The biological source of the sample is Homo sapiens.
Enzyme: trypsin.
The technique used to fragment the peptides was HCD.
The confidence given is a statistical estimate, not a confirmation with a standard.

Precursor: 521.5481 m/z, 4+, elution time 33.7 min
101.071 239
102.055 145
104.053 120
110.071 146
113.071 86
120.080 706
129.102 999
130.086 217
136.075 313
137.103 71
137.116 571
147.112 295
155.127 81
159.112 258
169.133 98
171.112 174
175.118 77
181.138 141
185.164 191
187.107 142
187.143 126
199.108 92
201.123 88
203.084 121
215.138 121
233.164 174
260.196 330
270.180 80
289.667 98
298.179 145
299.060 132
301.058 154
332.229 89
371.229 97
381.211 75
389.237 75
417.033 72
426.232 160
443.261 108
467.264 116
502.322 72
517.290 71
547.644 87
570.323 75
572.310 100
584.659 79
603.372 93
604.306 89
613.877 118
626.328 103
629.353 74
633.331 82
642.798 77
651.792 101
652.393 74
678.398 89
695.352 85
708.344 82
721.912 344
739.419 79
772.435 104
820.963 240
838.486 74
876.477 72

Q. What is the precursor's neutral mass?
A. A neutral mass of 2082.163 Da follows from (m/z − 1.00728) × 4.

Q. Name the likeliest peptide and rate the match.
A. KSVQPTSEERIPKTIEIK
Posterior probability: 99%
Could also be: none

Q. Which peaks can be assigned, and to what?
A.
m/z 101.071: imm Q
m/z 102.055: imm E
m/z 129.102: y1-H2O
m/z 130.086: y1-NH3
m/z 147.112: y1
m/z 199.108: b2-NH3
m/z 260.196: y2
m/z 298.179: b3-NH3
m/z 371.229: y3-H2O
m/z 389.237: y3
m/z 426.232: b4-NH3
m/z 443.261: b4
m/z 502.322: y4
m/z 517.290: p-NH3++++
m/z 547.644: y14+++
m/z 603.372: y5
m/z 613.877: y10++
m/z 678.398: y11++
m/z 721.912: y12++
m/z 772.435: y13++
m/z 820.963: y14++
m/z 876.477: y15-NH3++

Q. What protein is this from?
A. Septin-9 (SEPTIN9, Q9UHD8), residues 326 to 343.